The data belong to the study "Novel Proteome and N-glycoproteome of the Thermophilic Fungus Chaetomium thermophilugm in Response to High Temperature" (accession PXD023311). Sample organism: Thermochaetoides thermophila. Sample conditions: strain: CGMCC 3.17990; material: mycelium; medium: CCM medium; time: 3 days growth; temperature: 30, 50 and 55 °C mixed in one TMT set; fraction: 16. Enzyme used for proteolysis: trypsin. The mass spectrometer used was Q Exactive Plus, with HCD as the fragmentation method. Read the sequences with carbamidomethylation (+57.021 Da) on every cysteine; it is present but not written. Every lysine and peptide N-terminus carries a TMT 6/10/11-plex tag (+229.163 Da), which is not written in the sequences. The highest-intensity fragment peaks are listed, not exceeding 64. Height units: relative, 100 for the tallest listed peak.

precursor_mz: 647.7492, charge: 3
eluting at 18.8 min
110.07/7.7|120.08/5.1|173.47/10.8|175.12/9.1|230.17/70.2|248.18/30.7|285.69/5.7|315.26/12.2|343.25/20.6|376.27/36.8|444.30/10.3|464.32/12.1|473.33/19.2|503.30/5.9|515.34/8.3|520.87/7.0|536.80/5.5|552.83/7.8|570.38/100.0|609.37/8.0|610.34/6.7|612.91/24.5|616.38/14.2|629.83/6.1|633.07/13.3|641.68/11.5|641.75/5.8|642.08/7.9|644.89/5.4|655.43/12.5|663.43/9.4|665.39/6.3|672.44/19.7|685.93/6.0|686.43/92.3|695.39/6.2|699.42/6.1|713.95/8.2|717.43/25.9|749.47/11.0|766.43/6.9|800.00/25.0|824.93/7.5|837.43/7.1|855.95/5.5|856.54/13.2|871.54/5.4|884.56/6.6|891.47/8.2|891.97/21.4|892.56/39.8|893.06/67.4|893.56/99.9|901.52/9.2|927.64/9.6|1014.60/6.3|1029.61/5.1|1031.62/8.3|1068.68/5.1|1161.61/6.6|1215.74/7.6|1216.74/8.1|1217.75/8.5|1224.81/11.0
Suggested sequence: LTATTPSLKPPK (prob. 99%)
Modifications: only the fixed ones
Formula: C81[13C]12H160N17[15N]3O23
Theoretical neutral mass: 1940.2279 Da
Cleavages seen: 10 of 11
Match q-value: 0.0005
Source protein: Coatomer subunit gamma (CTHT_0012100, G0S125)
Organism: Chaetomium thermophilum
Neutral mass: 1940.226 Da
What each peak is: 230.17 -> cleaved tag | 285.69 -> y3^2 | 315.26 -> a1 | 343.25 -> b1 | 376.27 -> y1 | 444.30 -> b2 | 464.32 -> y4^2 | 473.33 -> y2 | 515.34 -> b3 | 520.87 -> y5^2 | 570.38 -> y3 | 612.91 -> y7^2 | 616.38 -> b4 | 641.75 -> p-H2O^3 | 642.08 -> p-H2O^3 13C | 655.43 -> internal-PSLK | 663.43 -> y8^2 | 686.43 -> b9^2 | 699.42 -> b5-H2O | 713.95 -> y9^2 | 717.43 -> b5 | 749.47 -> y10^2 | 800.00 -> y11^2 | 901.52 -> b7 | 927.64 -> y4 | 1014.60 -> b8 | 1224.81 -> y7